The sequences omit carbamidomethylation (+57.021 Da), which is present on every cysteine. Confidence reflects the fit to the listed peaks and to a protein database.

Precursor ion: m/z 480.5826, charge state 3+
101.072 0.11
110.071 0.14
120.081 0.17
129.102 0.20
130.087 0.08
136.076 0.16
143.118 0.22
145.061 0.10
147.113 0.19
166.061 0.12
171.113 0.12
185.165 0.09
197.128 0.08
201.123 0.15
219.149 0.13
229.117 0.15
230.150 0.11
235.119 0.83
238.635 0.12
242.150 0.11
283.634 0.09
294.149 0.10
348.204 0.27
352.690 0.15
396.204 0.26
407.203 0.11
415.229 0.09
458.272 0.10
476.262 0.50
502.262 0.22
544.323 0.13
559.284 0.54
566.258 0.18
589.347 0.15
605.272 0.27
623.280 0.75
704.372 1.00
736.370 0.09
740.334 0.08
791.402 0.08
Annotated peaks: y1 +K = 147.11; y2 +M(ox) = 294.15; y5 +SGQ = 566.26; y5^2 = 283.63; y6 +G = 623.28; y7 +I = 736.37; b2 +PH = 235.12; b3 +I = 348.20; b4 +Q = 476.26; b4^2 = 238.64; b5 +L = 589.35; b6 +D = 704.37; b6^2 = 352.69; y1-18 = 129.10; y1-17 = 130.09; y2-64 = 230.15; y4-64 = 415.23; y5-64 = 502.26; y6-64 = 559.28; y6-18 = 605.27; internal-IG-28 = 143.12; internal-GS = 145.06; internal-IG = 171.11; internal-LD-28 = 201.12; internal-LD = 229.12; internal-IQ = 242.15; imm Q = 101.07; imm H = 110.07
Rank 1: PHIQLDIGSGQM(ox)K
Estimated probability: 99%
Modifications: oxidation on M12 | Monoisotopic mass: 1438.7238 Da | Precursor error: +1.5 ppm | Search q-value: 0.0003 | Protein: Endoplasmic reticulum chaperone BIP (hspa5, Q7SZD3) | Position in protein: 124-136 | Organism: Danio rerio | Order not shown by the fragments: P1-H2, S9-Q11

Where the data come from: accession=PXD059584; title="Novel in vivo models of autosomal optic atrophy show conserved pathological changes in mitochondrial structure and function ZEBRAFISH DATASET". Source organism: Danio rerio. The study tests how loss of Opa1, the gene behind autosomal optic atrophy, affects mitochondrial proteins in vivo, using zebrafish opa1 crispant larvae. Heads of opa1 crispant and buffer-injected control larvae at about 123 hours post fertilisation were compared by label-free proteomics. Proteins were proteolysed with trypsin. Instrument = Q Exactive. Peaks come from MaxQuant's processed lists, in which most multiply charged fragments are given as 1+.